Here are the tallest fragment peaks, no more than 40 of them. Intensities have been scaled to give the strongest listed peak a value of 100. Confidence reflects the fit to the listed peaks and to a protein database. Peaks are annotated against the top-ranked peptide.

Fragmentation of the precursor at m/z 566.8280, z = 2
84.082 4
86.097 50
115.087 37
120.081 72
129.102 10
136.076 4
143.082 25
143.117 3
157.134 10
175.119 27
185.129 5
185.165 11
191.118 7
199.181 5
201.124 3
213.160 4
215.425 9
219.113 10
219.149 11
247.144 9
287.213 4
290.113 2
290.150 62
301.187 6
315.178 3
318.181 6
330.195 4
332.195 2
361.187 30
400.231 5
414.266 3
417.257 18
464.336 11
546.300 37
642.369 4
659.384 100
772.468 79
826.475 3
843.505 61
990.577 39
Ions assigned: y1 +R at 175.119, y3 +NK at 417.257, y4 +E at 546.300, y5 +L at 659.384, y5^2 at 330.195, y6 +I at 772.468, y7 +A at 843.505, y8 +F at 990.577, b1 +[Carbamyl]-V at 143.082, b2 +F at 290.150, b3 +A at 361.187, y3-17 at 400.231, y7-17 at 826.475, a1 at 115.087, internal AI-28 at 157.134, internal AI at 185.129, internal FA-28 at 191.118, internal FA at 219.113, internal FAI at 332.195, K-17 immonium at 84.082, L/I immonium at 86.097, F immonium at 120.081
Peptide candidates:
1. [Carbamyl]-VFAILENKR: fairly confident, 85%
PTMs: carbamylation on the N-terminus; Formula: C51H85N15O14; Monoisotopic mass: 1131.6400 Da; Share of listed intensity explained: 87%; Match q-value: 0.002; Protein's organism: Mus musculus; Precursor neutral mass: 1131.641 Da; Stretches of unproven order: N7-K8

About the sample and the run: The sample was taken from Mus musculus. Experimental condition: strain: C57BL/6; material: knee joint cartilage; health: osteoarthritis (anterior cruciate ligament transection). Proteins were digested with trypsin. Instrument = Q Exactive HF.